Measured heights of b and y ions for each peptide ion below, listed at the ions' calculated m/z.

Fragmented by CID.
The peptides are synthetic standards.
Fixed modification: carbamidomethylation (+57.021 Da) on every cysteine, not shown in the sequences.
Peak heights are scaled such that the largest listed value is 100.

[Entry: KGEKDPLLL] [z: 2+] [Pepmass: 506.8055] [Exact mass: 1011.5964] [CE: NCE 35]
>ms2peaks
186.124 Th / 1 b(2)+
222.134 Th / 1 b(4)++
245.186 Th / 10 y(2)+
315.166 Th / 3 b(3)+
328.174 Th / 1 b(6)++
349.726 Th / 1 y(6)++
358.270 Th / 1 y(3)+
384.716 Th / 9 b(7)++
414.247 Th / 1 y(7)++
441.258 Th / 100 b(8)++
443.261 Th / 4 b(4)+
455.323 Th / 8 y(4)+
558.288 Th / 8 b(5)+
570.350 Th / 1 y(5)+
655.341 Th / 1 b(6)+
698.445 Th / 1 y(6)+
768.425 Th / 20 b(7)+
827.487 Th / 1 y(7)+
881.509 Th / 5 b(8)+
884.509 Th / 16 y(8)+

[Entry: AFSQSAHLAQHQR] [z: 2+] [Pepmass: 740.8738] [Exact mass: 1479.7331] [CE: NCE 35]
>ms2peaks
219.113 Th / 1 b(2)+
303.178 Th / 18 y(2)+
306.145 Th / 6 b(3)+
365.169 Th / 1 b(7)++
434.203 Th / 1 b(4)+
440.236 Th / 43 y(3)+
445.241 Th / 4 y(7)++
480.760 Th / 5 y(8)++
521.235 Th / 3 b(5)+
521.259 Th / 3 b(10)++
524.276 Th / 9 y(9)++
568.295 Th / 50 y(4)+
588.305 Th / 6 y(10)++
592.273 Th / 7 b(6)+
631.821 Th / 65 y(11)++
639.332 Th / 99 y(5)+
653.818 Th / 8 b(12)++
705.355 Th / 13 y(12)++
729.331 Th / 33 b(7)+
752.416 Th / 81 y(6)+
842.416 Th / 61 b(8)+
889.475 Th / 100 y(7)+
913.453 Th / 37 b(9)+
960.512 Th / 47 y(8)+
1041.511 Th / 34 b(10)+
1047.544 Th / 41 y(9)+
1175.603 Th / 6 y(10)+
1178.570 Th / 19 b(11)+
1262.635 Th / 6 y(11)+
1306.629 Th / 22 b(12)+

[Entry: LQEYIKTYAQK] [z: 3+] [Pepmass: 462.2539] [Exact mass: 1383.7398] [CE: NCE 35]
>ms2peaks
138.089 Th / 1 y(2)++
147.113 Th / 1 y(1)+
242.150 Th / 13 b(2)+
255.140 Th / 1 y(4)++
275.171 Th / 1 y(2)+
305.663 Th / 1 y(5)++
346.208 Th / 3 y(3)+
369.711 Th / 3 y(6)++
371.193 Th / 2 b(3)+
388.221 Th / 1 b(6)++
426.253 Th / 2 y(7)++
507.785 Th / 10 y(8)++
509.272 Th / 4 y(4)+
520.277 Th / 1 b(8)++
534.256 Th / 2 b(4)+
555.795 Th / 1 b(9)++
572.306 Th / 100 y(9)++
610.320 Th / 7 y(5)+
619.824 Th / 2 b(10)++
636.335 Th / 40 y(10)++
647.340 Th / 3 b(5)+
738.414 Th / 2 y(6)+
775.435 Th / 1 b(6)+
851.499 Th / 1 y(7)+
876.483 Th / 1 b(7)+
1014.562 Th / 1 y(8)+
1039.546 Th / 1 b(8)+
1110.583 Th / 1 b(9)+
1143.604 Th / 1 y(9)+